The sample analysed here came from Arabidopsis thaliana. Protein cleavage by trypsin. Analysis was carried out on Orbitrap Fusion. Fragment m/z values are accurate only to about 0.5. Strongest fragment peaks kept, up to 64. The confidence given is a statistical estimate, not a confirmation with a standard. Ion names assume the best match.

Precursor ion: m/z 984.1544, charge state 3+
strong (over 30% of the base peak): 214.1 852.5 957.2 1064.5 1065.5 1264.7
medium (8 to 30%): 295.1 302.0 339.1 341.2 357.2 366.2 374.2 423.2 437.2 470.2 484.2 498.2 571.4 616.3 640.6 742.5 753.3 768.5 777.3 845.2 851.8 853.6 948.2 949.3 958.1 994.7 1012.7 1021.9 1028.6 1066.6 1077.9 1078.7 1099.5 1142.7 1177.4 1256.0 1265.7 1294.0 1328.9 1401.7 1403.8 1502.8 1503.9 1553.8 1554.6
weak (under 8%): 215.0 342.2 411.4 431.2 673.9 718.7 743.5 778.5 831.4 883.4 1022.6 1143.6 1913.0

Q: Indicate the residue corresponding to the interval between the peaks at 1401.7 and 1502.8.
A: Taking the difference yields 101.1, in agreement with threonine (T), residue mass 101.0.

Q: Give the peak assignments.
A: 852.5 y(7), 484.2 y(8)²⁺ +D, 1064.5 y(9) +P, 1401.7 y(12) +HSI, 1502.8 y(13) +T, 851.8 y(15)²⁺ +TV, 1913.0 y(17) +PI, 957.2 y(17)²⁺, 1021.9 y(18)²⁺ +E, 1142.7 y(20)²⁺ +EI, 1328.9 y(24)²⁺, 295.1 b(2) +FM[Oxidation], 366.2 b(3) +A, 423.2 b(4) +G, 948.2 y(17)-H2O²⁺, 1012.7 y(18)-H2O²⁺, 1264.7 y(11) or y(22)²⁺, 853.6 y(7) isotope, 1065.5 y(9) isotope, 1503.9 y(13) isotope

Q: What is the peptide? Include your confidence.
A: FM[Oxidation]AGPFEIEPITVTHSIPDC[Carbamidomethyl]SGLFLR [99%]

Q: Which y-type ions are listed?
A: y7, y8, y9, y12, y13, y15, y17, y18, y20 and y24.

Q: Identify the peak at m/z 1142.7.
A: The signal at m/z 1142.7 is annotated y(20)²⁺: the last 20 residues (EIEPITVTHSIPDCSGLFLR), charge 2+.

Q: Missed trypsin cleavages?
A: It has none.